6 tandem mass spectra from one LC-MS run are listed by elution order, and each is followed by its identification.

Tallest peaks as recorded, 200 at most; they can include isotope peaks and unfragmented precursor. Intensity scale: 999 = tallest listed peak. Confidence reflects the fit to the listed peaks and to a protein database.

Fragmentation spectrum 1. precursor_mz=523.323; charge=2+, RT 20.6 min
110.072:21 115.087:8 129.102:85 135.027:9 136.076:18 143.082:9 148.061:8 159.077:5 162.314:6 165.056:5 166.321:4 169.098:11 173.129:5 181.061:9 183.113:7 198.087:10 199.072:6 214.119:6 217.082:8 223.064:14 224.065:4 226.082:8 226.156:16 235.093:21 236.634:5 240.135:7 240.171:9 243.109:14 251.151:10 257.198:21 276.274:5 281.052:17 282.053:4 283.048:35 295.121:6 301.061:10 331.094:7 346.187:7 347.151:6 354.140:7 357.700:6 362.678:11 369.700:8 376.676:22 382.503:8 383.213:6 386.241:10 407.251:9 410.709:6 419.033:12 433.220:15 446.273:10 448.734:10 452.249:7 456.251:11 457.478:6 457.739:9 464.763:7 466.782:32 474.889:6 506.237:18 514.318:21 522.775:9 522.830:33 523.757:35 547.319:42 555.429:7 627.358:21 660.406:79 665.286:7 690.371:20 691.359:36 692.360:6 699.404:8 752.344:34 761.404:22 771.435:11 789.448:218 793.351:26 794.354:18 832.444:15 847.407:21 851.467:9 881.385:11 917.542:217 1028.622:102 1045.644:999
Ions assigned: {"240.171": "b2-NH3", "257.198": "b2", "386.241": "b3", "407.251": "b7++", "446.273": "y4", "514.318": "precursor-H2O++", "547.319": "y5", "660.406": "y6", "771.435": "y7-H2O", "789.448": "y7", "917.542": "y8", "1045.644": "precursor"}
ID: KKELTGRTL [0.99]
Chemical formula: C45H84N14O14; Stretches of unproven order: G6-R7, T8-L9

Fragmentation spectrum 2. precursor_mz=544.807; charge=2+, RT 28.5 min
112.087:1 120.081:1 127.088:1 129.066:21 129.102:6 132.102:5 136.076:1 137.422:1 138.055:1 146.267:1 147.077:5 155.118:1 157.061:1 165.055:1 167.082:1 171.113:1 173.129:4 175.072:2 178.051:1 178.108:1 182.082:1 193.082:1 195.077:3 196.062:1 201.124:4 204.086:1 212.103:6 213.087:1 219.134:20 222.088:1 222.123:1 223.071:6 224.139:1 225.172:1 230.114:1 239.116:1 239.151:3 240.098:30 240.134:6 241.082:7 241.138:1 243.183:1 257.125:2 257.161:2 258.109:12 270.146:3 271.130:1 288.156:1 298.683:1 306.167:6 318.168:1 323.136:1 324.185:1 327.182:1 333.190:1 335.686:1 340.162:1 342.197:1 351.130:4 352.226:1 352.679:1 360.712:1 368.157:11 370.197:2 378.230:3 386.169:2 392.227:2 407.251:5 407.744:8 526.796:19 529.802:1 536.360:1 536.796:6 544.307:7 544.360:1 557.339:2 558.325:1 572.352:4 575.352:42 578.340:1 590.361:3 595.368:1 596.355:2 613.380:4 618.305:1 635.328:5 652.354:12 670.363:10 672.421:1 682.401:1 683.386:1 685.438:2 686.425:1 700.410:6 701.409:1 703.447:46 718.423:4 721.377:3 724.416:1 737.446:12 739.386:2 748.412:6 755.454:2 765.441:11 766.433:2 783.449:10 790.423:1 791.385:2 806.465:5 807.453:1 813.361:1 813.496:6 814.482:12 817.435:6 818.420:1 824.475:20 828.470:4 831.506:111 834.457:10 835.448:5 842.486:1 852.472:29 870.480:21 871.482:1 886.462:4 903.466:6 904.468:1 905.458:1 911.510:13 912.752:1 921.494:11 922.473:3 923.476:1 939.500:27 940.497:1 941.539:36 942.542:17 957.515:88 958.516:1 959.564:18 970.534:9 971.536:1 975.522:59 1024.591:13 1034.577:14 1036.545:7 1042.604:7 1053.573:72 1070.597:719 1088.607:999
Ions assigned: {"112.087": "R-NH3 immonium", "132.102": "y1", "201.124": "y2-H2O", "219.134": "y2", "230.114": "a2", "240.098": "b2-H2O", "241.082": "b2-NH3", "258.109": "b2", "288.156": "y3-H2O", "306.167": "y3", "335.686": "b5++", "352.226": "y6++", "368.157": "b3-H2O", "386.169": "b3", "392.227": "b6++", "407.251": "y7-H2O++", "407.744": "y7-NH3++", "557.339": "y5-H2O", "558.325": "y5-NH3", "575.352": "y5", "652.354": "b5-H2O", "670.363": "b5", "685.438": "y6-H2O", "686.425": "y6-NH3", "703.447": "y6", "755.454": "a6", "765.441": "b6-H2O", "783.449": "b6", "813.496": "y7-H2O", "814.482": "y7-NH3", "831.506": "y7", "842.486": "a7", "852.472": "b7-H2O", "870.480": "b7", "871.482": "b7 iso1", "939.500": "b8-H2O", "940.497": "b8-H2O iso1", "957.515": "b8", "958.516": "b8 iso1", "959.564": "y8", "1088.607": "precursor"}
ID: EQQKRLSSL [0.99]
Chemical formula: C45H81N15O16; Stretches of unproven order: none

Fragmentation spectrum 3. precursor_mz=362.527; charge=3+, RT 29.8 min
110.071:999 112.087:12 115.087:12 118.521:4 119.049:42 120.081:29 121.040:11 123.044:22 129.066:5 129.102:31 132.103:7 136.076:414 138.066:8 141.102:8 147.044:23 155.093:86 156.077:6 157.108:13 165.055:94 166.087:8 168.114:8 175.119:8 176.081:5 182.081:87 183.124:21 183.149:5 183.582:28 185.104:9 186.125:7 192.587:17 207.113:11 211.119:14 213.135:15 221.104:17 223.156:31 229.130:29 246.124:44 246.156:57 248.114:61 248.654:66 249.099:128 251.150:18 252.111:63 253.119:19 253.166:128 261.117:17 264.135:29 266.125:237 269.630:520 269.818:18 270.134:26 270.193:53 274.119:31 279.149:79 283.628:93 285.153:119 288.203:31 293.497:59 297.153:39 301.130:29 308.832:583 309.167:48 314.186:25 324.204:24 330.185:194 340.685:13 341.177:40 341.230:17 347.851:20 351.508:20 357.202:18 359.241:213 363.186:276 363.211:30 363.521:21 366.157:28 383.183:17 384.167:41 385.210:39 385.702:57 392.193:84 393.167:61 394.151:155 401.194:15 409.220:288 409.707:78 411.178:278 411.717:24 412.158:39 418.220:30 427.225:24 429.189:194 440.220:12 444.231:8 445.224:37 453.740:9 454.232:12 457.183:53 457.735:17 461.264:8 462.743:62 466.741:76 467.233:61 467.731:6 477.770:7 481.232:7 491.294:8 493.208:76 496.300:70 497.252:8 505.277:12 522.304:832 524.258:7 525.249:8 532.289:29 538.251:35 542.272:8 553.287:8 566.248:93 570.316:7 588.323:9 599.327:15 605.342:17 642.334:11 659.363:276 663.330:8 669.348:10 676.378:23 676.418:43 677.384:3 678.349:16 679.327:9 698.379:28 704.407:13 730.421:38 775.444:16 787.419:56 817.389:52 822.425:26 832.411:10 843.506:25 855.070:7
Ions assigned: {"129.102": "b2++", "136.076": "Y immonium", "182.081": "y1", "246.156": "b4++", "444.231": "b9-NH3++", "481.232": "y4", "491.294": "b4", "538.251": "y5", "605.342": "b6", "676.418": "a7", "704.407": "b7", "775.444": "b8"}
ID: KKYAGGVAEY [0.90]
Chemical formula: C50H76N12O15; Stretches of unproven order: Y3-A4
Likely interfering peptide: HQYHIRAY, 3+, precursor 363.19. Ions: y2 253.119, b2 266.125, y3 409.220, b3 429.189, y4 522.304, b4 566.248, y5 659.363, b5 679.327, y6 822.425

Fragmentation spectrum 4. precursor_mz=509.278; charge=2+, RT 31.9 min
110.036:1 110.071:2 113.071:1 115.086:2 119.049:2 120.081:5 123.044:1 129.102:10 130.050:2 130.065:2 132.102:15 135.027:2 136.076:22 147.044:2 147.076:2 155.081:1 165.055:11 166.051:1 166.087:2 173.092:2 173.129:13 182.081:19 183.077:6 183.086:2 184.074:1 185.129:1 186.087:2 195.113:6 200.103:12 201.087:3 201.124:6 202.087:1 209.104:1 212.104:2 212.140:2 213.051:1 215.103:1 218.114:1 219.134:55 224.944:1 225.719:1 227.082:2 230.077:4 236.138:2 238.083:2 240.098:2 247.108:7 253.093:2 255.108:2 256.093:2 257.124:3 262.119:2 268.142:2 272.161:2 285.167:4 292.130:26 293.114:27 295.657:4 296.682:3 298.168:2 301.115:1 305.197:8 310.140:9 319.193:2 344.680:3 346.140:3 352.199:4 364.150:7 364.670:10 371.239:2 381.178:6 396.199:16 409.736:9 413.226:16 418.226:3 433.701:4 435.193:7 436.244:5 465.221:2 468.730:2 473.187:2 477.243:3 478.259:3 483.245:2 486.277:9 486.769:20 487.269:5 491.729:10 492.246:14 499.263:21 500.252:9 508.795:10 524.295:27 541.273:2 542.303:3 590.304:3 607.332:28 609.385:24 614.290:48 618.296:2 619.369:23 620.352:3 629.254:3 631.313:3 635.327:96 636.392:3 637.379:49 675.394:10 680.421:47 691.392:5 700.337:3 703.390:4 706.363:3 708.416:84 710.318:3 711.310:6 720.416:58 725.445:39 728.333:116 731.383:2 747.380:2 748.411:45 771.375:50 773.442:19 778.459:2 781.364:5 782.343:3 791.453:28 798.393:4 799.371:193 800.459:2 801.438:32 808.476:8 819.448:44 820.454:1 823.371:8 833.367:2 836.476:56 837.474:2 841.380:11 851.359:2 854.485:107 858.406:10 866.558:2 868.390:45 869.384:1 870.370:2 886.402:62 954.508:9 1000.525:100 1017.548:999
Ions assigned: {"136.076": "Y immonium", "182.081": "y1", "183.086": "y1 iso1", "212.104": "a2", "240.098": "b2", "292.130": "y2-H2O", "293.114": "y2-NH3", "310.140": "y2", "319.193": "b5++", "364.150": "y3-NH3", "381.178": "y3", "396.199": "b3", "409.736": "b7-H2O++", "524.295": "b4", "609.385": "a5", "619.369": "b5-H2O", "620.352": "b5-NH3", "637.379": "b5", "680.421": "a6", "691.392": "b6-NH3", "708.416": "b6", "778.459": "y6", "808.476": "a7", "819.448": "b7-NH3", "820.454": "b7-NH3 iso1", "836.476": "b7", "837.474": "b7 iso1", "1017.548": "precursor"}
ID: [Gln->pyro-Glu]-QQRKIAQY [0.90]
Chemical formula: C45H72N14O13; Stretches of unproven order: Q1-Q2
Likely interfering peptide: RQDVDNASL, 2+, precursor 509.25. Ions: y1 132.102, y2 219.134, b2 285.167, b4 499.263, b5 614.290, b6 728.333, b7 799.371, b8 886.402

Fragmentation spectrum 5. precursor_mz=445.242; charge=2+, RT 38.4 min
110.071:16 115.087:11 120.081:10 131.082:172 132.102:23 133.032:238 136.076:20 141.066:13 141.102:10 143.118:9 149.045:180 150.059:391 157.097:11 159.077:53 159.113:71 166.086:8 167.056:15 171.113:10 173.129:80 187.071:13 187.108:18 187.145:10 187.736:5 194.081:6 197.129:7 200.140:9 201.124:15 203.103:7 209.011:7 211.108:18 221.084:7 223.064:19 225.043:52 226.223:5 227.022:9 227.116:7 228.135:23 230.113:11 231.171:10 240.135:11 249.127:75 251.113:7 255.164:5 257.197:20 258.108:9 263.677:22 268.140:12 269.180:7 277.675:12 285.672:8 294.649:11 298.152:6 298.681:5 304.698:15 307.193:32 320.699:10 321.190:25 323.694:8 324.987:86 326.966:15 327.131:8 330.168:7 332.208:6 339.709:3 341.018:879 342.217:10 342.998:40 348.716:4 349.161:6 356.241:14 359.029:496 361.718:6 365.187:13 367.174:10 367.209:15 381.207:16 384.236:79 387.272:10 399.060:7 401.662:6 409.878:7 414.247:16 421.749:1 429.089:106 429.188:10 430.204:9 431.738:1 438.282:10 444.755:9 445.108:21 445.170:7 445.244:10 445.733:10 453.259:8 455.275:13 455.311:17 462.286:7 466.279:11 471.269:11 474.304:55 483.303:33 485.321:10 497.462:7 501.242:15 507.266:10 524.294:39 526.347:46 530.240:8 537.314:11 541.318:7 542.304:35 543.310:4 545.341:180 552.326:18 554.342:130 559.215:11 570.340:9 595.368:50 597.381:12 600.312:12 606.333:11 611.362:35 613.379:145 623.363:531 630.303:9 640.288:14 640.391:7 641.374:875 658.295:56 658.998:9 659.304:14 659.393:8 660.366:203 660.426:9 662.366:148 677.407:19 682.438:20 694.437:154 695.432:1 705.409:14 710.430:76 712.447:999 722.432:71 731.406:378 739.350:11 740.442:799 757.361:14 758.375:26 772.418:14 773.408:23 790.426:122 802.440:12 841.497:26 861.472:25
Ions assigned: {"131.082": "a2", "132.102": "y1", "141.066": "b2-H2O", "159.077": "b2", "230.113": "b3", "231.171": "y2", "327.131": "b4-H2O", "387.272": "y3", "445.244": "precursor++", "474.304": "y4", "545.341": "y5", "660.366": "y6", "731.406": "y7", "758.375": "b8", "802.440": "y8"}
ID: SAADASRVL [0.90]
Chemical formula: C36H64N12O14; Stretches of unproven order: none
Likely interfering peptide: VQRVASVM, 2+, precursor 445.25. Ions: y1 150.059, b2 228.135, y2 249.127, b3 384.236, b4 483.303, b5 554.342, b6 641.374, y6 662.366, b7 740.442, y7 790.426

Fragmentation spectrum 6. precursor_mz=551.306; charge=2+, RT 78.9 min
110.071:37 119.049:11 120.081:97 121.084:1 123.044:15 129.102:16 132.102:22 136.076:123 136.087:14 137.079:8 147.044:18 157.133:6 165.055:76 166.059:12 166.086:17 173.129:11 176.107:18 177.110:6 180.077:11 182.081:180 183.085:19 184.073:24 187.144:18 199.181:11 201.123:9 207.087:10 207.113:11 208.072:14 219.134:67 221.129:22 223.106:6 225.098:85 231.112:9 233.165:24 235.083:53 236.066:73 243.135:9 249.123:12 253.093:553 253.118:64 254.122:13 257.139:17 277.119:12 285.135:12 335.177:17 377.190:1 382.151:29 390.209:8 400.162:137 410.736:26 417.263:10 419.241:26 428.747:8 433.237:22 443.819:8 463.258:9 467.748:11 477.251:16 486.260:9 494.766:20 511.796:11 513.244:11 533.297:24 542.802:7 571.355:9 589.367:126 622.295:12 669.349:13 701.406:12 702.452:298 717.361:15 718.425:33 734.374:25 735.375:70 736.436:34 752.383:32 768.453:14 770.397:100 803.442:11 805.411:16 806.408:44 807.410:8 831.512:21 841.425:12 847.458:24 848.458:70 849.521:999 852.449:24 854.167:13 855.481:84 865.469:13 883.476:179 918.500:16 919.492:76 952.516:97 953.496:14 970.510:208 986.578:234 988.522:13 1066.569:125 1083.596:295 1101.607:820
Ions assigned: {"110.071": "H immonium", "120.081": "F immonium", "121.084": "F immonium iso1", "132.102": "y1", "201.123": "y2-H2O", "219.134": "y2", "225.098": "a2", "235.083": "b2-H2O", "253.093": "b2", "257.139": "internal HF-CO", "285.135": "internal HF", "335.177": "b5++", "377.190": "b6-NH3++", "382.151": "b3-H2O", "400.162": "b3", "417.263": "internal FIR", "433.237": "b7-H2O++", "477.251": "b8-NH3++", "513.244": "b4", "571.355": "y5-H2O", "589.367": "y5", "669.349": "b5", "702.452": "y6", "752.383": "b6-H2O", "770.397": "b6", "831.512": "y7-H2O", "849.521": "y7", "855.481": "a7", "865.469": "b7-H2O", "883.476": "b7", "970.510": "b8", "986.578": "y8", "1101.607": "precursor"}
ID: DHFIRTLSL [0.99]
Chemical formula: C50H80N14O14; Stretches of unproven order: none

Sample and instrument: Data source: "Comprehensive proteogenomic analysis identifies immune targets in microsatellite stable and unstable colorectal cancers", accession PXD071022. The material is from Homo sapiens. Experimental condition: material: primary tumor tissue (colon); clinical group: colorectal adenocarcinoma; extract: HLA class I peptides (W6/32 immunoprecipitation). No protease was added before measurement. Which instrument? Orbitrap Ascend.